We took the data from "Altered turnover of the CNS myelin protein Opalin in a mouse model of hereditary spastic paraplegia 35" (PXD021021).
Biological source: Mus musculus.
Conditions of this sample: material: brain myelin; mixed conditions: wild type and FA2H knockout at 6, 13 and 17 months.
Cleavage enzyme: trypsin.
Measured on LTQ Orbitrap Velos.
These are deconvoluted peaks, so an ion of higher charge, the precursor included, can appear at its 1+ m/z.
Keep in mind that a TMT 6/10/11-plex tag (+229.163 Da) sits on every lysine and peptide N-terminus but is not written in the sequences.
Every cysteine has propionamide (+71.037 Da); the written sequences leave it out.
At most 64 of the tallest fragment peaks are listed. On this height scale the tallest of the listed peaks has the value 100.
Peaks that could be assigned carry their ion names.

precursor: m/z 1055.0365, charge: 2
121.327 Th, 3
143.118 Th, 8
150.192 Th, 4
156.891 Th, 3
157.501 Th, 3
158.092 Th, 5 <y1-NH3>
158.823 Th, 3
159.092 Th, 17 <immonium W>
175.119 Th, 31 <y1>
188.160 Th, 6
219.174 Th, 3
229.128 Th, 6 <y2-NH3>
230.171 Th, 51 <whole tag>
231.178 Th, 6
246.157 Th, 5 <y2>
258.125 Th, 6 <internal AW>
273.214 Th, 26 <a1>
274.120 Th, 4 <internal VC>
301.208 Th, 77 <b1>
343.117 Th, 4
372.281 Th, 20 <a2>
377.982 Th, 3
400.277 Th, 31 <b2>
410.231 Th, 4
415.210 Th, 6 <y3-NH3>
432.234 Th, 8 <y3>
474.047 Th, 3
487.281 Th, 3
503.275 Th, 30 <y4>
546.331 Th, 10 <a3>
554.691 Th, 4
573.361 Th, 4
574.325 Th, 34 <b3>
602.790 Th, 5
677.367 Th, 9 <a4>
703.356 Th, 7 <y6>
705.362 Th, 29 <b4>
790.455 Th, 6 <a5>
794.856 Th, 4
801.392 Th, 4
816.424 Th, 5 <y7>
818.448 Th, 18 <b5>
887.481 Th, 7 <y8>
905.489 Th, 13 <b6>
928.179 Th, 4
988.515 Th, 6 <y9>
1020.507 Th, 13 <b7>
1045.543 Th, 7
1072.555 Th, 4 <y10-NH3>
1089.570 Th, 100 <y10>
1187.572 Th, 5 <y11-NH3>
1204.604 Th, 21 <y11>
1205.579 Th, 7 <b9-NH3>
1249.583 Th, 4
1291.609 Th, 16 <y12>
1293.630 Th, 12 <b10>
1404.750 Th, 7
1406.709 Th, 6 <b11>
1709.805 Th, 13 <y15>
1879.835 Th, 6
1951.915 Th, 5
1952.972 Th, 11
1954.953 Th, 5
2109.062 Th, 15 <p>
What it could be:
  AVCMLSN[Deamidated]TTAIAEAWAR 99%
Mods: deamidation on N7
Formula: C88[13C]4H150N23[15N]O28S2
Monoisotopic mass: 2108.0597 Da
Error: -0.6 ppm
Explained intensity: 84%
Bond coverage: 15 of 16
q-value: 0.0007